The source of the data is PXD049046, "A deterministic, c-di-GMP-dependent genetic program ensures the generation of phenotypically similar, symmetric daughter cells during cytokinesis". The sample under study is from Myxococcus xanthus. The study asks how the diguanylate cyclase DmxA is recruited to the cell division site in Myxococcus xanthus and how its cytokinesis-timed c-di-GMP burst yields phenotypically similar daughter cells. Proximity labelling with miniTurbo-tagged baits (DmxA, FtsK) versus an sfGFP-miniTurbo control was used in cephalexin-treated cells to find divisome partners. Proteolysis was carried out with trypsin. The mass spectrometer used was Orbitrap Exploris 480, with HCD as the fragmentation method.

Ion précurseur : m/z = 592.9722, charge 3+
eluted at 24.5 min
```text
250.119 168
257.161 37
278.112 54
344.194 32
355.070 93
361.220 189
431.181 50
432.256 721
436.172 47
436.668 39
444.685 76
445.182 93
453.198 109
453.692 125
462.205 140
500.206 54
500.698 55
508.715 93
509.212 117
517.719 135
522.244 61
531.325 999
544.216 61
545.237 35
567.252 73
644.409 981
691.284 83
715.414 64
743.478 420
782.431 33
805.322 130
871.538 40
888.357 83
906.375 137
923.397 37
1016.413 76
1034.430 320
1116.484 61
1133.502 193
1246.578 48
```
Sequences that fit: {"NYEHFNTQVLVASVR": "99%"}
Calculated mass: 1775.8955 Da
Mass error: -0.4 ppm
Explained intensity: 87%
Protein match: Probable transaldolase (tal, Q1CZW4)
Organism: Myxococcus xanthus
Observed mass: 1775.895 Da
Residues the ladder does not order: N1-Y2, E3-H4, S13-R15
Fragment matches: y5 = 531.33, y6 = 644.41, y4 = 432.26, y7 = 743.48, b8 = 1034.43, b9 = 1133.50, y3 = 361.22, a2 = 250.12, b7 = 906.38, b8^2 = 517.72, b6 = 805.32, b7^2 = 453.69, b8-NH3^2 = 509.21, b7-NH3^2 = 445.18, b8-H2O^2 = 508.72, b5 = 691.28, b7-H2O = 888.36, b7-H2O^2 = 444.69, b8-H2O = 1016.41, b9^2 = 567.25, b4 = 544.22, b9-NH3 = 1116.48, b2 = 278.11, b10 = 1246.58, y8 = 871.54, y2-NH3 = 257.16, y3-NH3 = 344.19